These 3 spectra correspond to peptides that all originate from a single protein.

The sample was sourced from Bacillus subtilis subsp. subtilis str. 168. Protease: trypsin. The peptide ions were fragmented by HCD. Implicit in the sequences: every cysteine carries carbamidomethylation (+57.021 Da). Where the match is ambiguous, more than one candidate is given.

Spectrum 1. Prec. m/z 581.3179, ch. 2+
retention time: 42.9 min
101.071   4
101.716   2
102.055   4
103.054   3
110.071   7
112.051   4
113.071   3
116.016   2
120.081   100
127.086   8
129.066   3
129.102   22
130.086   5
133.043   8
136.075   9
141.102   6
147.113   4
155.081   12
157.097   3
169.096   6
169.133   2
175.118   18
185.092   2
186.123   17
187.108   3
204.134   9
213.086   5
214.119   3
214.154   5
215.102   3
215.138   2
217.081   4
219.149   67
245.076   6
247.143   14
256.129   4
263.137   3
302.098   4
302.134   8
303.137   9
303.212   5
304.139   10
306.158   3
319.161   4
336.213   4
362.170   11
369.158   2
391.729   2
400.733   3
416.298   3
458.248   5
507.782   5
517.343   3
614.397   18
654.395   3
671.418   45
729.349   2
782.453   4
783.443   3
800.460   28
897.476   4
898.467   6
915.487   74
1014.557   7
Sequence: FVDEGPTLKR (99%)
Fragment annotation:
101.071   4 <n/a>
101.716   2 <n/a>
102.055   4 <E immonium>
103.054   3 <n/a>
110.071   7 <n/a>
112.051   4 <n/a>
113.071   3 <n/a>
116.016   2 <n/a>
120.081   100 <F immonium>
127.086   8 <GP-CO internal>
129.066   3 <n/a>
129.102   22 <n/a>
130.086   5 <n/a>
133.043   8 <n/a>
136.075   9 <n/a>
141.102   6 <n/a>
147.113   4 <n/a>
155.081   12 <GP internal>
157.097   3 <n/a>
169.096   6 <n/a>
169.133   2 <n/a>
175.118   18 <y1>
185.092   2 <n/a>
186.123   17 <n/a>
187.108   3 <VD-CO internal>
204.134   9 <n/a>
213.086   5 <n/a>
214.119   3 <n/a>
214.154   5 <n/a>
215.102   3 <VD internal>
215.138   2 <TL internal>
217.081   4 <DE-CO internal>
219.149   67 <a2>
245.076   6 <DE internal>
247.143   14 <b2>
256.129   4 <GPT internal>
263.137   3 <n/a>
302.098   4 <DEG internal>
302.134   8 <n/a>
303.137   9 <n/a>
303.212   5 <y2>
304.139   10 <n/a>
306.158   3 <n/a>
319.161   4 <n/a>
336.213   4 <y6^2>
362.170   11 <b3>
369.158   2 <n/a>
391.729   2 <y7-H2O^2>
400.733   3 <y7^2>
416.298   3 <y3>
458.248   5 <y8^2>
507.782   5 <y9^2>
517.343   3 <y4>
614.397   18 <y5>
654.395   3 <y6-NH3>
671.418   45 <y6>
729.349   2 <n/a>
782.453   4 <y7-H2O>
783.443   3 <n/a>
800.460   28 <y7>
897.476   4 <y8-H2O>
898.467   6 <y8-NH3>
915.487   74 <y8>
1014.557   7 <y9>

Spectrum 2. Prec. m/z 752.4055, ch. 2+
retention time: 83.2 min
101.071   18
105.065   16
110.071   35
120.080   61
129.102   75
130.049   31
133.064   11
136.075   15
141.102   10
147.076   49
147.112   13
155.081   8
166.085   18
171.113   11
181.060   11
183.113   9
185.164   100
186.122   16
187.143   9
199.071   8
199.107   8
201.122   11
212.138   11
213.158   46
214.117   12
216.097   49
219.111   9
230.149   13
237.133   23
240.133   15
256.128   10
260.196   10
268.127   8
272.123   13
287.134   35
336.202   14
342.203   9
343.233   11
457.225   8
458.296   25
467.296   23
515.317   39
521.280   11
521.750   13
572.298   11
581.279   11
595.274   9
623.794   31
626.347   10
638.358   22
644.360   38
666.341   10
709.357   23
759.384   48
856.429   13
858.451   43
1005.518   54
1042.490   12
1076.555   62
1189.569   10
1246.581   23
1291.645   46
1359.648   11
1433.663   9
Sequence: VISQAFVDEGPTLK (99%)
Fragment annotation:
101.071   18 <Q immonium>
105.065   16 <n/a>
110.071   35 <n/a>
120.080   61 <F immonium>
129.102   75 <y1-H2O>
130.049   31 <n/a>
133.064   11 <n/a>
136.075   15 <n/a>
141.102   10 <n/a>
147.076   49 <n/a>
147.112   13 <y1>
155.081   8 <GP internal>
166.085   18 <n/a>
171.113   11 <PT-CO internal>
181.060   11 <n/a>
183.113   9 <IS-H2O internal>
185.164   100 <a2>
186.122   16 <n/a>
187.143   9 <n/a>
199.071   8 <n/a>
199.107   8 <PT internal>
201.122   11 <IS internal>
212.138   11 <n/a>
213.158   46 <b2>
214.117   12 <n/a>
216.097   49 <SQ internal>
219.111   9 <AF internal>
230.149   13 <n/a>
237.133   23 <n/a>
240.133   15 <n/a>
256.128   10 <GPT internal>
260.196   10 <y2>
268.127   8 <n/a>
272.123   13 <n/a>
287.134   35 <SQA internal>
336.202   14 <n/a>
342.203   9 <n/a>
343.233   11 <y3-H2O>
457.225   8 <n/a>
458.296   25 <y4>
467.296   23 <n/a>
515.317   39 <y5>
521.280   11 <n/a>
521.750   13 <n/a>
572.298   11 <n/a>
581.279   11 <n/a>
595.274   9 <n/a>
623.794   31 <n/a>
626.347   10 <y6-H2O>
638.358   22 <n/a>
644.360   38 <y6>
666.341   10 <n/a>
709.357   23 <n/a>
759.384   48 <y7>
856.429   13 <n/a>
858.451   43 <y8>
1005.518   54 <y9>
1042.490   12 <n/a>
1076.555   62 <y10>
1189.569   10 <n/a>
1246.581   23 <n/a>
1291.645   46 <y12>
1359.648   11 <n/a>
1433.663   9 <n/a>

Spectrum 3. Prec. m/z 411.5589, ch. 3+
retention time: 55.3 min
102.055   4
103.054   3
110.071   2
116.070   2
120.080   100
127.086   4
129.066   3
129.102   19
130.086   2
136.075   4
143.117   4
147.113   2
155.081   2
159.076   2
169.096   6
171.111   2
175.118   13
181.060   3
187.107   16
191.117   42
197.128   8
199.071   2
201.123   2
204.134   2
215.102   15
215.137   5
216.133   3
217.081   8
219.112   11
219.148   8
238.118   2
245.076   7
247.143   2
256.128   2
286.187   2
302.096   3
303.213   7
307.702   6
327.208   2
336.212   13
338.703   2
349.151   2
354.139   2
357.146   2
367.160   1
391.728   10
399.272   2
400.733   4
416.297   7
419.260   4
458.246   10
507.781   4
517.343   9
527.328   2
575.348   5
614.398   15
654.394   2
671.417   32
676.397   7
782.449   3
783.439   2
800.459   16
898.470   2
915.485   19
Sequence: AFVDEGPTLKR (99%)
Fragment annotation:
102.055   4 <E immonium>
103.054   3 <n/a>
110.071   2 <n/a>
116.070   2 <n/a>
120.080   100 <F immonium>
127.086   4 <GP-CO internal>
129.066   3 <n/a>
129.102   19 <n/a>
130.086   2 <n/a>
136.075   4 <n/a>
143.117   4 <n/a>
147.113   2 <n/a>
155.081   2 <GP internal>
159.076   2 <n/a>
169.096   6 <n/a>
171.111   2 <n/a>
175.118   13 <y1>
181.060   3 <n/a>
187.107   16 <VD-CO internal>
191.117   42 <a2>
197.128   8 <TL-H2O internal>
199.071   2 <n/a>
201.123   2 <n/a>
204.134   2 <n/a>
215.102   15 <VD internal>
215.137   5 <TL internal>
216.133   3 <n/a>
217.081   8 <DE-CO internal>
219.112   11 <b2>
219.148   8 <FV-CO internal>
238.118   2 <GPT-H2O internal>
245.076   7 <DE internal>
247.143   2 <FV internal>
256.128   2 <GPT internal>
286.187   2 <y2-NH3>
302.096   3 <DEG internal>
303.213   7 <y2>
307.702   6 <y5^2>
327.208   2 <y6-H2O^2>
336.212   13 <y6^2>
338.703   2 <n/a>
349.151   2 <n/a>
354.139   2 <n/a>
357.146   2 <n/a>
367.160   1 <n/a>
391.728   10 <y7-H2O^2>
399.272   2 <y3-NH3>
400.733   4 <y7^2>
416.297   7 <y3>
419.260   4 <n/a>
458.246   10 <y8^2>
507.781   4 <y9^2>
517.343   9 <y4>
527.328   2 <n/a>
575.348   5 <n/a>
614.398   15 <y5>
654.394   2 <y6-NH3>
671.417   32 <y6>
676.397   7 <n/a>
782.449   3 <y7-H2O>
783.439   2 <y7-NH3>
800.459   16 <y7>
898.470   2 <n/a>
915.485   19 <y8>

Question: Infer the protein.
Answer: Large ribosomal subunit protein uL22 (rplV, P42060).

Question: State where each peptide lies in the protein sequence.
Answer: VISQAFVDEGPTLK (70-83), AFVDEGPTLKR (74-84), FVDEGPTLKR (75-84).

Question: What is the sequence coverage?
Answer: Of the 113 residues in the protein, the peptides cover 15, or 13%.